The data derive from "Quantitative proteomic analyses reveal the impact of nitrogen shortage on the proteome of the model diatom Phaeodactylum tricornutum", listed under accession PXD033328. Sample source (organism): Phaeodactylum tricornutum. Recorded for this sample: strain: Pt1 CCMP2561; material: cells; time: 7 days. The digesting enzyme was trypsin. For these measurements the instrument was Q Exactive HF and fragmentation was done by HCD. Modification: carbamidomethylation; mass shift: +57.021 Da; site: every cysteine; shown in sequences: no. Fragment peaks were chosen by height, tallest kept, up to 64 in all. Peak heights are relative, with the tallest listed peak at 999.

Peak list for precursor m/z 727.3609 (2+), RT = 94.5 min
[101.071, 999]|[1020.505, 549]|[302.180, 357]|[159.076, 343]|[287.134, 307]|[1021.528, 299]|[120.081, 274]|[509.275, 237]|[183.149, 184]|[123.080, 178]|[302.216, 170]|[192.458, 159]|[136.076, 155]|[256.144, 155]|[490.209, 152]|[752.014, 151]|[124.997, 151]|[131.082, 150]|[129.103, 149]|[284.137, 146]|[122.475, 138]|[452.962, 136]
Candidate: SAQFPWLDGASFK
Probability: 0.90
Alternative assignments: none found
Modifications: none
Theoretical neutral mass: 1452.7038 Da
Share of listed intensity explained: 54%
Taxon: Phaeodactylum tricornutum
Measured neutral mass: 1452.707 Da
Order not fixed by the main ion series: S1-A2, P5-D8, G9-K13
Annotated peaks: imm. Q at 101.071, imm. F at 120.081, y1-H2O+ at 129.103, a2+ at 131.082, b2+ at 159.076, b3+ at 287.134, y5+ at 509.275, y9+ at 1020.505